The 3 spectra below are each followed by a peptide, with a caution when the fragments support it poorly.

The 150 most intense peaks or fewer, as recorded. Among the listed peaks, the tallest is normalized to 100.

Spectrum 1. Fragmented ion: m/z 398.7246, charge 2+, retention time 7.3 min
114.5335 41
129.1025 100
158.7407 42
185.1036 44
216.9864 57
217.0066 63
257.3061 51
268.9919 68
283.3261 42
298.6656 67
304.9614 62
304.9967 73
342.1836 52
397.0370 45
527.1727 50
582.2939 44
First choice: KHAGDLR
Estimated probability: 0.60
Peaks accounted for: none

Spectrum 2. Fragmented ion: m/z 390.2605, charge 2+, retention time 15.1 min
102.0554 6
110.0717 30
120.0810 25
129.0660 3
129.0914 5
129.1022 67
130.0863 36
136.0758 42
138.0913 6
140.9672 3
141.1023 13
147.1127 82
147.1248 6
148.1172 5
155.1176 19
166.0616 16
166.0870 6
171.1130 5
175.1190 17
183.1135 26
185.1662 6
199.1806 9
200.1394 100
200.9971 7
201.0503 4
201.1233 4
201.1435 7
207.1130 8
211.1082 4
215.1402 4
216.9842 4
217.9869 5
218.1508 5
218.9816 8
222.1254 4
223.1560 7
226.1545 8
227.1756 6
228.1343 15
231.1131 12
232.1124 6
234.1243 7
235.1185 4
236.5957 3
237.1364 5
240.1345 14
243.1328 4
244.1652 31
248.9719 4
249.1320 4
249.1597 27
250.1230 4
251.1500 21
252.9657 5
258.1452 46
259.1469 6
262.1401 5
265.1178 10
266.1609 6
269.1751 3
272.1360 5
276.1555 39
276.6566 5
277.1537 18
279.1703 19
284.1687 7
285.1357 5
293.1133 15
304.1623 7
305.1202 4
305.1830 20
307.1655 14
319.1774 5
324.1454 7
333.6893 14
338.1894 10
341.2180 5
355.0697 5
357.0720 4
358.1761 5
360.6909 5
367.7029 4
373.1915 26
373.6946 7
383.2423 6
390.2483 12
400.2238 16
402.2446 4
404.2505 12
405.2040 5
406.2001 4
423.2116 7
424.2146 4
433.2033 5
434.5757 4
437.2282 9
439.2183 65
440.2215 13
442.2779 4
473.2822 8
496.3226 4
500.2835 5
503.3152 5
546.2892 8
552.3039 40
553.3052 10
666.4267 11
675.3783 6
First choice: IGLIVHK
Estimated probability: 0.80
Peaks accounted for: imm H 110.0717, y1-H2O+ 129.1022, y1-NH3+ 130.0863, y1+ 147.1127, y1+ isotope 148.1172, b2+ 171.1130, y2-H2O+ 266.1609, y2+ 284.1687, y3+ 383.2423, y4+ 496.3226, y6+ 666.4267

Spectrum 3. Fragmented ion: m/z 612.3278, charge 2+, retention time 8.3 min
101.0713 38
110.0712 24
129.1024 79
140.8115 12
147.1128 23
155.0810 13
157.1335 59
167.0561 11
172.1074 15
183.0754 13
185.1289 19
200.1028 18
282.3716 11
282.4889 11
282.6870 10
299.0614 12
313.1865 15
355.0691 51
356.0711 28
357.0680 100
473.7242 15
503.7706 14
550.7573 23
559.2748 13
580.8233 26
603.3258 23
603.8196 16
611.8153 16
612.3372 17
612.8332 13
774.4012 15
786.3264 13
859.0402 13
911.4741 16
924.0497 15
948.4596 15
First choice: QALHSGQNQLK
Estimated probability: 0.70
Peaks accounted for: a1+ 101.0713, imm H 110.0712, y1-H2O+ 129.1024, y1+ 147.1128, a2+ 172.1074, b2-NH3+ 183.0754, b2+ 200.1028, b3+ 313.1865, b9-H2O++ 473.7242, y9-H2O++ 503.7706, precursor-H2O++ 603.3258, precursor-NH3++ 603.8196, y8+ 911.4741

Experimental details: Proteolytic enzyme: trypsin. Fragment spectra were generated by HCD and measured on Q Exactive HF.